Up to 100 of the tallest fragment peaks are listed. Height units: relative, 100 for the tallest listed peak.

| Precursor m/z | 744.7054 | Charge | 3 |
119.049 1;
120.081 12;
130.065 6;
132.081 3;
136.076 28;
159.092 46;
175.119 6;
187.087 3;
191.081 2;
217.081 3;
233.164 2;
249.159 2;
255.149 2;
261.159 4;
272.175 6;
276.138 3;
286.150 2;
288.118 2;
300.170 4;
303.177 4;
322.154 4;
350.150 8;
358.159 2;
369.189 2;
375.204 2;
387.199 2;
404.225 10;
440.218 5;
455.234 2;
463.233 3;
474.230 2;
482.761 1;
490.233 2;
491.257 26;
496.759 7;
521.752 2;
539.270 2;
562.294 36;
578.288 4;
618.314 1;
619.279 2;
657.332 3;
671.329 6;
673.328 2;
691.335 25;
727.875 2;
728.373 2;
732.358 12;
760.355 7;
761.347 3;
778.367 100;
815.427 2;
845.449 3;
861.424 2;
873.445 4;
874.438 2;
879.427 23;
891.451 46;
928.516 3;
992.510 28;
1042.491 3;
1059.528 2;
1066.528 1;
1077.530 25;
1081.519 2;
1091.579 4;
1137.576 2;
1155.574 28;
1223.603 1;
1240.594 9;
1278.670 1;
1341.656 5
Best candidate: M(ox)KVDELFLYWLSEASTQR (prob. 0.99)
Modifications: oxidation on M1
Calculated monoisotopic mass: 2231.0933 Da
Precursor error: +0.5 ppm
Source protein: Serine/threonine-protein phosphatase 2A regulatory subunit B'' subunit beta (PPP2R3B, Q9Y5P8)
Location: 13-30
Species: Homo sapiens
Order taken from the database: M1-K2
Labelled peaks: y1 +R (175.119), y2 +Q (303.177), y3 +T (404.225), y4 +S (491.257), y5 +A (562.294), y6 +E (691.335), y7 +S (778.367), y8 +L (891.451), y9 +W (1077.530), y9++ (539.270), y10 +Y (1240.594), b2 +M(ox)K (276.138), b3 +V (375.204), b4 +D (490.233), b5 +E (619.279), b6 +L (732.358), b7 +F (879.427), b7++ (440.218), b8 +L (992.510), b8++ (496.759), b9 +Y (1155.574), b9++ (578.288), b10 +W (1341.656), b10++ (671.329), b11++ +L (727.875), y2-NH3 (286.150), y3-NH3 (387.199), y4-NH3 (474.230), y6-H2O (673.328), y7-H2O (760.355), y7-NH3 (761.347), y8-H2O (873.445), y9-H2O (1059.528), b7-CH4SO (815.427), b7-H2O (861.424), b8-CH4SO (928.516), b9-CH4SO (1091.579), int SE (217.081), int LF-CO (233.164), int LF (261.159), int WL-CO (272.175), int SEA (288.118), int WL (300.170), int YW-CO (322.154), int YW (350.150), int DEL (358.159), int LYW (463.233), imm(F) (120.081), imm(Y) (136.076), imm(W) (159.092), b11++ 13C (728.373)

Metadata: Taxon: Homo sapiens. Proteolysis was carried out with trypsin. Fragmentation mode: HCD.